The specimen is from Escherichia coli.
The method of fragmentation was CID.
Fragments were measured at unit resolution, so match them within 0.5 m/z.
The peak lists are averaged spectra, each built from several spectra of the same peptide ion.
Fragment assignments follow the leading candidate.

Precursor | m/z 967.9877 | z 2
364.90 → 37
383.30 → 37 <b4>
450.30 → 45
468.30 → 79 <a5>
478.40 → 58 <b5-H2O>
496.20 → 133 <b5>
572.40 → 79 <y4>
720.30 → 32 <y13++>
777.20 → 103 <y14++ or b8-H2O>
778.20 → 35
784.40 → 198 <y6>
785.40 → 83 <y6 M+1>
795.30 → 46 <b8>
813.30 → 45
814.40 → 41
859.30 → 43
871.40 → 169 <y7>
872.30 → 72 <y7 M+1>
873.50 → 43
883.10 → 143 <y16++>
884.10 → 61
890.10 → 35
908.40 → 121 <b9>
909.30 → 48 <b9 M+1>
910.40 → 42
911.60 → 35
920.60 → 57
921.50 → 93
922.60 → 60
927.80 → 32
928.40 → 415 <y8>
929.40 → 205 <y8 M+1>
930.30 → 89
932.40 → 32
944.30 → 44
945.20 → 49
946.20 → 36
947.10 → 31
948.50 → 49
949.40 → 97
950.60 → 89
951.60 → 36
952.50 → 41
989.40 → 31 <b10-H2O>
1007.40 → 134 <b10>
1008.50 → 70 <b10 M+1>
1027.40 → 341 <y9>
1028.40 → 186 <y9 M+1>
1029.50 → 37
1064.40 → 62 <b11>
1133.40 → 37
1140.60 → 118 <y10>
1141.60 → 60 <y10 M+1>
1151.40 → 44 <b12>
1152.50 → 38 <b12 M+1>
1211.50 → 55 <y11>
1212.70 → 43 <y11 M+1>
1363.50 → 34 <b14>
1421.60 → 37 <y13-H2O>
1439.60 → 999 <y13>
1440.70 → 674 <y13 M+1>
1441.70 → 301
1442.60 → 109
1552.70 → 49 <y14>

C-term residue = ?
R, that is, arginine.

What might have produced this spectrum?
IGPDIPMAIVGSPDYFSR
How sure: 99%
Next best: -

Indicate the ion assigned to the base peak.
The peak at m/z 1439.60 belongs to y13, i.e. the last 13 residues (PMAIVGSPDYFSR), charge 1+.